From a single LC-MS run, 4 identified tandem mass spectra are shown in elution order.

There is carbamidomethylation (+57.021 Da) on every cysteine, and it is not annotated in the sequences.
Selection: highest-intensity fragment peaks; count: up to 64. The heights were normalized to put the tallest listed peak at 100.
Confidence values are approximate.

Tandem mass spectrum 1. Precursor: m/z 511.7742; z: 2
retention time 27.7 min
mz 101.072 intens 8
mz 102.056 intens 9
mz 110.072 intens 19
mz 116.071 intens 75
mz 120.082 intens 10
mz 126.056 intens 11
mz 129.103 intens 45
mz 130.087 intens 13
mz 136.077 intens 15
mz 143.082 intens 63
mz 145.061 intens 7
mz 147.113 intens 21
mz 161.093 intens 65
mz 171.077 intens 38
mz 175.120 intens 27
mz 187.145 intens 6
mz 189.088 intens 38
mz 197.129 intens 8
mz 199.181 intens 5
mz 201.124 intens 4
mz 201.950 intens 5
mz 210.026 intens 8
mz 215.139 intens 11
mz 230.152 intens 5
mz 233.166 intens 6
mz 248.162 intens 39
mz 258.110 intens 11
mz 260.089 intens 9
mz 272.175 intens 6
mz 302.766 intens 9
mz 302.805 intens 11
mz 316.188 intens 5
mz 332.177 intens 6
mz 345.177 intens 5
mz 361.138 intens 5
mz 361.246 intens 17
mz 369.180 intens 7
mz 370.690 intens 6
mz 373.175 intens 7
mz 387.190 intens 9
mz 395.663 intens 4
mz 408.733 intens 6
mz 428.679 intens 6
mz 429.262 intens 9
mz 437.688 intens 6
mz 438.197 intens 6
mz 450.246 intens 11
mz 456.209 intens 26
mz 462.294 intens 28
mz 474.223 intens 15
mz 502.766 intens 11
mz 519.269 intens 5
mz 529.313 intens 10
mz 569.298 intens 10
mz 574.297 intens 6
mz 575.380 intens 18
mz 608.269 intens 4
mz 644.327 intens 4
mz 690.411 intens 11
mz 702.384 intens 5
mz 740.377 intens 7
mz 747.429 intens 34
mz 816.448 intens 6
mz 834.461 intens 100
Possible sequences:
* STSGDITITK (high)
Precursor mass error: +4.6 ppm
Matched peaks:
mz 101.072 intens 8 ?
mz 102.056 intens 9 ?
mz 110.072 intens 19 ?
mz 116.071 intens 75 ?
mz 120.082 intens 10 ?
mz 126.056 intens 11 ?
mz 129.103 intens 45 y1-H2O
mz 130.087 intens 13 y1-NH3
mz 136.077 intens 15 ?
mz 143.082 intens 63 ?
mz 145.061 intens 7 internal SG
mz 147.113 intens 21 y1
mz 161.093 intens 65 a2
mz 171.077 intens 38 b2-H2O
mz 175.120 intens 27 ?
mz 187.145 intens 6 internal IT-CO
mz 189.088 intens 38 b2
mz 197.129 intens 8 internal IT-H2O
mz 199.181 intens 5 ?
mz 201.124 intens 4 ?
mz 201.950 intens 5 ?
mz 210.026 intens 8 ?
mz 215.139 intens 11 internal IT
mz 230.152 intens 5 y2-H2O
mz 233.166 intens 6 ?
mz 248.162 intens 39 y2
mz 258.110 intens 11 b3-H2O
mz 260.089 intens 9 internal SGD
mz 272.175 intens 6 ?
mz 302.766 intens 9 ?
mz 302.805 intens 11 ?
mz 316.188 intens 5 internal TIT
mz 332.177 intens 6 ?
mz 345.177 intens 5 ?
mz 361.138 intens 5 internal TSGD
mz 361.246 intens 17 y3
mz 369.180 intens 7 ?
mz 370.690 intens 6 ?
mz 373.175 intens 7 internal SGDI
mz 387.190 intens 9 internal GDIT
mz 395.663 intens 4 ?
mz 408.733 intens 6 y8-H2O 2+
mz 428.679 intens 6 ?
mz 429.262 intens 9 ?
mz 437.688 intens 6 ?
mz 438.197 intens 6 ?
mz 450.246 intens 11 ?
mz 456.209 intens 26 ?
mz 462.294 intens 28 y4
mz 474.223 intens 15 ?
mz 502.766 intens 11 precursor-H2O 2+
mz 519.269 intens 5 ?
mz 529.313 intens 10 ?
mz 569.298 intens 10 ?
mz 574.297 intens 6 ?
mz 575.380 intens 18 y5
mz 608.269 intens 4 ?
mz 644.327 intens 4 ?
mz 690.411 intens 11 y6
mz 702.384 intens 5 ?
mz 740.377 intens 7 ?
mz 747.429 intens 34 y7
mz 816.448 intens 6 y8-H2O
mz 834.461 intens 100 y8

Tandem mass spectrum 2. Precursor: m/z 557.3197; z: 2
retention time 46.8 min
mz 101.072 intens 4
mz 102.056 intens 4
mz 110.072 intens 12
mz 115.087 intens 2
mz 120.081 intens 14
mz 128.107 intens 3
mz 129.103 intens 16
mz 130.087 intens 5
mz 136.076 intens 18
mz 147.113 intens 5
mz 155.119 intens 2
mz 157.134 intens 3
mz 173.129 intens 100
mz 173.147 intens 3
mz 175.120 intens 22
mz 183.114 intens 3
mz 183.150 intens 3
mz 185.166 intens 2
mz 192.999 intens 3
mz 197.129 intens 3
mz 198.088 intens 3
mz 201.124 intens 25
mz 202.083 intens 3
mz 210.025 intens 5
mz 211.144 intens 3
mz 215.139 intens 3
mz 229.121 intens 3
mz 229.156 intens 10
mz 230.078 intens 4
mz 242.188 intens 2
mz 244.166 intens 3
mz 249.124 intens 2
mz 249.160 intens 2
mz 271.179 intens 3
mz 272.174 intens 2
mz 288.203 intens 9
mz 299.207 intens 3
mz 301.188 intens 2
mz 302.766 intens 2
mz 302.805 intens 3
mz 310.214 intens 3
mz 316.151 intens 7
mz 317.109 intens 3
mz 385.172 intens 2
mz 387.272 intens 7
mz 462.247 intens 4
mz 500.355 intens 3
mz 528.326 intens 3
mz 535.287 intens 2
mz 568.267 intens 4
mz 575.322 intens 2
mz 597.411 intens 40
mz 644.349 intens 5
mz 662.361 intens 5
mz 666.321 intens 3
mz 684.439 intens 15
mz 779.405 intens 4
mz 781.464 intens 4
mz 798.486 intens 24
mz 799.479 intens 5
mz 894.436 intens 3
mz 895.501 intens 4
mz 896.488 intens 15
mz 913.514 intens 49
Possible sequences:
* SLDNSPLVIR (high)
Precursor mass error: +5.3 ppm
Matched peaks:
mz 101.072 intens 4 ?
mz 102.056 intens 4 ?
mz 110.072 intens 12 ?
mz 115.087 intens 2 ?
mz 120.081 intens 14 ?
mz 128.107 intens 3 ?
mz 129.103 intens 16 ?
mz 130.087 intens 5 ?
mz 136.076 intens 18 ?
mz 147.113 intens 5 ?
mz 155.119 intens 2 ?
mz 157.134 intens 3 ?
mz 173.129 intens 100 a2
mz 173.147 intens 3 ?
mz 175.120 intens 22 y1
mz 183.114 intens 3 b2-H2O
mz 183.150 intens 3 internal PL-CO
mz 185.166 intens 2 ?
mz 192.999 intens 3 ?
mz 197.129 intens 3 ?
mz 198.088 intens 3 ?
mz 201.124 intens 25 b2
mz 202.083 intens 3 internal NS
mz 210.025 intens 5 ?
mz 211.144 intens 3 internal PL
mz 215.139 intens 3 ?
mz 229.121 intens 3 ?
mz 229.156 intens 10 ?
mz 230.078 intens 4 internal DN
mz 242.188 intens 2 ?
mz 244.166 intens 3 ?
mz 249.124 intens 2 ?
mz 249.160 intens 2 ?
mz 271.179 intens 3 y2-NH3
mz 272.174 intens 2 ?
mz 288.203 intens 9 y2
mz 299.207 intens 3 y5 2+
mz 301.188 intens 2 ?
mz 302.766 intens 2 ?
mz 302.805 intens 3 ?
mz 310.214 intens 3 internal PLV
mz 316.151 intens 7 b3
mz 317.109 intens 3 internal DNS
mz 385.172 intens 2 ?
mz 387.272 intens 7 y3
mz 462.247 intens 4 ?
mz 500.355 intens 3 y4
mz 528.326 intens 3 ?
mz 535.287 intens 2 ?
mz 568.267 intens 4 ?
mz 575.322 intens 2 ?
mz 597.411 intens 40 y5
mz 644.349 intens 5 ?
mz 662.361 intens 5 ?
mz 666.321 intens 3 ?
mz 684.439 intens 15 y6
mz 779.405 intens 4 ?
mz 781.464 intens 4 y7-NH3
mz 798.486 intens 24 y7
mz 799.479 intens 5 ?
mz 894.436 intens 3 ?
mz 895.501 intens 4 y8-H2O
mz 896.488 intens 15 y8-NH3
mz 913.514 intens 49 y8

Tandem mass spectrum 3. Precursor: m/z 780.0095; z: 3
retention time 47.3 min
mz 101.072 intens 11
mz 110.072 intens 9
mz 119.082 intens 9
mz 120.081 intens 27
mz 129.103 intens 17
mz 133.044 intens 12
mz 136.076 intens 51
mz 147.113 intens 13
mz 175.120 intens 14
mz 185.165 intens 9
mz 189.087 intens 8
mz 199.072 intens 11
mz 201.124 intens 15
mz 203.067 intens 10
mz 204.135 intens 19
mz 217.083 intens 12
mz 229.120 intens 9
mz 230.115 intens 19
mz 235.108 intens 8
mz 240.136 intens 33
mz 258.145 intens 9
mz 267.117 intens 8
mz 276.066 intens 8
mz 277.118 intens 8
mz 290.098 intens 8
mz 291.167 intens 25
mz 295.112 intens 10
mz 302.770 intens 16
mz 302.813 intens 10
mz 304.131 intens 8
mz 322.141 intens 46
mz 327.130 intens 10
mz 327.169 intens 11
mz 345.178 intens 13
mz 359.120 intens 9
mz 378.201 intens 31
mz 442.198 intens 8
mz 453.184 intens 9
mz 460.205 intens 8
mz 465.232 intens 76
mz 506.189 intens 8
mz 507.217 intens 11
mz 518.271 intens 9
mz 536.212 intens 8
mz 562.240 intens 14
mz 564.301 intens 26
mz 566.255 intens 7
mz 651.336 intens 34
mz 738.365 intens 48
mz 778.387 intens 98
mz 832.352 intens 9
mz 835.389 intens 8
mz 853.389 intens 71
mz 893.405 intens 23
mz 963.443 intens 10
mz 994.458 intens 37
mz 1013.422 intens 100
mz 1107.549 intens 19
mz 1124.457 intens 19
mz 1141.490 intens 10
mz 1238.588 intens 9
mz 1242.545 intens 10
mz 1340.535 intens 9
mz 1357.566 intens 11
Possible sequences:
* GSLSDSSSFLDTQCDSSVSSSGK (high)
Precursor mass error: +6.5 ppm
Matched peaks:
mz 101.072 intens 11 Q immonium
mz 110.072 intens 9 ?
mz 119.082 intens 9 ?
mz 120.081 intens 27 F immonium
mz 129.103 intens 17 y1-H2O
mz 133.044 intens 12 C(cam) immonium
mz 136.076 intens 51 ?
mz 147.113 intens 13 y1
mz 175.120 intens 14 ?
mz 185.165 intens 9 ?
mz 189.087 intens 8 internal DT-CO
mz 199.072 intens 11 internal DT-H2O
mz 201.124 intens 15 internal SL
mz 203.067 intens 10 internal SD
mz 204.135 intens 19 y2
mz 217.083 intens 12 internal DT
mz 229.120 intens 9 internal LD
mz 230.115 intens 19 internal TQ
mz 235.108 intens 8 internal SF
mz 240.136 intens 33 b3-H2O
mz 258.145 intens 9 b3
mz 267.117 intens 8 ?
mz 276.066 intens 8 internal CD
mz 277.118 intens 8 ?
mz 290.098 intens 8 internal SDS
mz 291.167 intens 25 y3
mz 295.112 intens 10 ?
mz 302.770 intens 16 ?
mz 302.813 intens 10 ?
mz 304.131 intens 8 internal SSF-H2O
mz 322.141 intens 46 internal SSF
mz 327.130 intens 10 ?
mz 327.169 intens 11 b4-H2O
mz 345.178 intens 13 b4
mz 359.120 intens 9 ?
mz 378.201 intens 31 y4
mz 442.198 intens 8 b5-H2O
mz 453.184 intens 9 ?
mz 460.205 intens 8 b5
mz 465.232 intens 76 y5
mz 506.189 intens 8 ?
mz 507.217 intens 11 y10 2+
mz 518.271 intens 9 ?
mz 536.212 intens 8 ?
mz 562.240 intens 14 y11-H2O 2+
mz 564.301 intens 26 y6
mz 566.255 intens 7 ?
mz 651.336 intens 34 y7
mz 738.365 intens 48 y8
mz 778.387 intens 98 ?
mz 832.352 intens 9 ?
mz 835.389 intens 8 y9-H2O
mz 853.389 intens 71 y9
mz 893.405 intens 23 ?
mz 963.443 intens 10 b10-H2O
mz 994.458 intens 37 ?
mz 1013.422 intens 100 y10
mz 1107.549 intens 19 ?
mz 1124.457 intens 19 y11-NH3
mz 1141.490 intens 10 y11
mz 1238.588 intens 9 ?
mz 1242.545 intens 10 y12
mz 1340.535 intens 9 y13-NH3
mz 1357.566 intens 11 y13

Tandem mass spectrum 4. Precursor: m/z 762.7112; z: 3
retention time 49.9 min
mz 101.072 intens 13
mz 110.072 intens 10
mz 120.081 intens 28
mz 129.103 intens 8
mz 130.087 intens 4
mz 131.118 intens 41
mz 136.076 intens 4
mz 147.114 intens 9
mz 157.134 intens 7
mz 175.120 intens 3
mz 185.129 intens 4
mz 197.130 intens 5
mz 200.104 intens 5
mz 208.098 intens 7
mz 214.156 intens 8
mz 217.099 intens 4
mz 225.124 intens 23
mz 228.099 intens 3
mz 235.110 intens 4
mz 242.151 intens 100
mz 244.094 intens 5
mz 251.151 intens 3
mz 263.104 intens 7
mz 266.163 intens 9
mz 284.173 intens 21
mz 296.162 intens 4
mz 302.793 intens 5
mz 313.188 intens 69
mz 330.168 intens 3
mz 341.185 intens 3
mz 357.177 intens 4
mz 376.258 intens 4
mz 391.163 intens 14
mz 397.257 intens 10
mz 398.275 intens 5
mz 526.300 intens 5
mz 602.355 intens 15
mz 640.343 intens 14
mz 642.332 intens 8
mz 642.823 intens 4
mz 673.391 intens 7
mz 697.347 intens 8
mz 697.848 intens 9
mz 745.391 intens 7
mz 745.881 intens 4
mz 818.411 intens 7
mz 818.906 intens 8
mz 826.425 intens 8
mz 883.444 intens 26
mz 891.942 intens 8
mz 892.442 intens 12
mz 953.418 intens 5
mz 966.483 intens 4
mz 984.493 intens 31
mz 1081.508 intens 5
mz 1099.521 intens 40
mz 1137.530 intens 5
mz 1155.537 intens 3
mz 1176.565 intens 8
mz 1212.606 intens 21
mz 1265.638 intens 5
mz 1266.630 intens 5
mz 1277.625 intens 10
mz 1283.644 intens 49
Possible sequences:
* FDQLFGSTITSCQQAPETKK (high)
Precursor mass error: +5.2 ppm
Organism: Rattus norvegicus
Matched peaks:
mz 101.072 intens 13 Q immonium
mz 110.072 intens 10 ?
mz 120.081 intens 28 F immonium
mz 129.103 intens 8 y1-H2O
mz 130.087 intens 4 y1-NH3
mz 131.118 intens 41 ?
mz 136.076 intens 4 ?
mz 147.114 intens 9 y1
mz 157.134 intens 7 ?
mz 175.120 intens 3 ?
mz 185.129 intens 4 ?
mz 197.130 intens 5 ?
mz 200.104 intens 5 ?
mz 208.098 intens 7 ?
mz 214.156 intens 8 ?
mz 217.099 intens 4 ?
mz 225.124 intens 23 ?
mz 228.099 intens 3 ?
mz 235.110 intens 4 a2
mz 242.151 intens 100 ?
mz 244.094 intens 5 ?
mz 251.151 intens 3 ?
mz 263.104 intens 7 b2
mz 266.163 intens 9 ?
mz 284.173 intens 21 ?
mz 296.162 intens 4 ?
mz 302.793 intens 5 ?
mz 313.188 intens 69 ?
mz 330.168 intens 3 ?
mz 341.185 intens 3 ?
mz 357.177 intens 4 ?
mz 376.258 intens 4 y3
mz 391.163 intens 14 b3
mz 397.257 intens 10 ?
mz 398.275 intens 5 ?
mz 526.300 intens 5 ?
mz 602.355 intens 15 y5
mz 640.343 intens 14 ?
mz 642.332 intens 8 ?
mz 642.823 intens 4 ?
mz 673.391 intens 7 y6
mz 697.347 intens 8 ?
mz 697.848 intens 9 ?
mz 745.391 intens 7 ?
mz 745.881 intens 4 ?
mz 818.411 intens 7 y15 2+
mz 818.906 intens 8 y15 2+ isotope
mz 826.425 intens 8 ?
mz 883.444 intens 26 ?
mz 891.942 intens 8 y16 2+
mz 892.442 intens 12 y16 2+ isotope
mz 953.418 intens 5 ?
mz 966.483 intens 4 ?
mz 984.493 intens 31 ?
mz 1081.508 intens 5 ?
mz 1099.521 intens 40 ?
mz 1137.530 intens 5 ?
mz 1155.537 intens 3 ?
mz 1176.565 intens 8 y10
mz 1212.606 intens 21 ?
mz 1265.638 intens 5 ?
mz 1266.630 intens 5 ?
mz 1277.625 intens 10 y11
mz 1283.644 intens 49 ?
Probable second peptide in the scan: LQALDTGWNELHK, charge 2, m/z 762.90; its peaks: 242.15 -> b2; 284.17 -> y2; 313.19 -> b3; 397.26 -> y3; 526.30 -> y4; 640.34 -> y5; 826.43 -> y6; 883.44 -> y7; 984.49 -> y8; 1099.52 -> y9; 1212.61 -> y10; 1283.64 -> y11

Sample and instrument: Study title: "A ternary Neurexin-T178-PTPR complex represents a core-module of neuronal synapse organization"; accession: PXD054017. The study covers Mus musculus and Rattus norvegicus. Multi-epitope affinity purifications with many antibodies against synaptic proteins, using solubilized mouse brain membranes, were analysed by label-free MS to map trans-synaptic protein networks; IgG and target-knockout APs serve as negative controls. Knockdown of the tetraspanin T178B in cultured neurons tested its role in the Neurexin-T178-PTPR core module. Proteolytic enzyme: trypsin. Fragmentation method: HCD.